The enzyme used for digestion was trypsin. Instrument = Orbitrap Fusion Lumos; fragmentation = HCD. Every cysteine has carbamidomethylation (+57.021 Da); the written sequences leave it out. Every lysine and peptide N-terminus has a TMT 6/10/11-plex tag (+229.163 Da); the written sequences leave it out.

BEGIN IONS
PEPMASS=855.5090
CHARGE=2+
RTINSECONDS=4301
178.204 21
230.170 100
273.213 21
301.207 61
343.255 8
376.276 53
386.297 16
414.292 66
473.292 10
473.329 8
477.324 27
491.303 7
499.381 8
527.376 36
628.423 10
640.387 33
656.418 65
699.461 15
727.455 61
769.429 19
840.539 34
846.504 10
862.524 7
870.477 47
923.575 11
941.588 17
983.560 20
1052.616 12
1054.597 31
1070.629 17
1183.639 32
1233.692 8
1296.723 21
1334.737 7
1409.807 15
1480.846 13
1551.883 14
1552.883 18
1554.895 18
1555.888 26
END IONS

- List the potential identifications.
  ALIEAITEYTK
How sure: 99%

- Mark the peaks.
  tag ion at 230.17; b2 at 414.29; b4 at 656.42; b5 at 727.46; b1 at 301.21; y1 at 376.28; y5 at 870.48; b3 at 527.38; b6 at 840.54; y3 at 640.39; y8 at 1183.64; y7 at 1054.60; y2 at 477.32; y9 at 1296.72; a1 at 273.21; y6 at 983.56; y4 at 769.43; b7 at 941.59; b8 at 1070.63; a2 at 386.30; a5 at 699.46; y10 at 1409.81; b8-H2O at 1052.62; b7-H2O at 923.58; precursor-H2O++ at 846.50; a4 at 628.42; a3 at 499.38; b9 at 1233.69; b10 at 1334.74

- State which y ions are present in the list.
  y1, y2, y3, y4, y5, y6, y7, y8, y9 and y10.

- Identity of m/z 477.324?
  It is y2 at m/z 477.324: the last 2 residues (TK), charge 1+.

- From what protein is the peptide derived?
  Diablo IAP-binding mitochondrial protein (Diablo, Q9JIQ3), residues 93 to 103.